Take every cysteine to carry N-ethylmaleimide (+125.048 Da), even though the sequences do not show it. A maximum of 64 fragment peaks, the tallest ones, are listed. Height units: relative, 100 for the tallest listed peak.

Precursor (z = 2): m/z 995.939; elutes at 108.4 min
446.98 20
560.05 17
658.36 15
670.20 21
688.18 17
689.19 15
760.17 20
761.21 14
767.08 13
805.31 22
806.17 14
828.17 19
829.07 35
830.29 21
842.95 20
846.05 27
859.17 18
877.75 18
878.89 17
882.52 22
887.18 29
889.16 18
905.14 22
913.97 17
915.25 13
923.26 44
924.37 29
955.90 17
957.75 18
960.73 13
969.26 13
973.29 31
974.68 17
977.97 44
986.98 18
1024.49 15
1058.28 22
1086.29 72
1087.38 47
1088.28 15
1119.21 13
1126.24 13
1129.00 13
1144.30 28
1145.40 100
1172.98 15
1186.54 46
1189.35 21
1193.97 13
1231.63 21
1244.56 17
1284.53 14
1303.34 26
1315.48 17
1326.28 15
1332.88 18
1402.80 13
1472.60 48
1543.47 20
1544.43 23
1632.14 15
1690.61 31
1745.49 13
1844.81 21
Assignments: y6 (658.36) | b6-H2O (828.17) | b6-NH3 (829.07) | b6 (846.05) | a7 (905.14) | b7-H2O (915.25) | precursor-H2O++ (986.98) | y9 (1058.28) | b8-NH3 (1144.30) | y10 (1145.40) | y11 (1244.56) | y12 (1472.60) | b12-H2O (1543.47) | b12-NH3 (1544.43) | y14 (1690.61) | b14 (1745.49) | b15 (1844.81)
Possible identities:
  WNSMCVSCGN[+0.9840]DIALVK	95%
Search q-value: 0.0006
Source protein: Chymotrypsin-like elastase family member 3B (Cela3b, Q9CQ52)
Organism: Mus musculus

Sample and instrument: The proteins were cleaved with trypsin. Which instrument and fragmentation? Orbitrap Fusion Lumos and CID. Fragment m/z values are accurate only to about 0.5.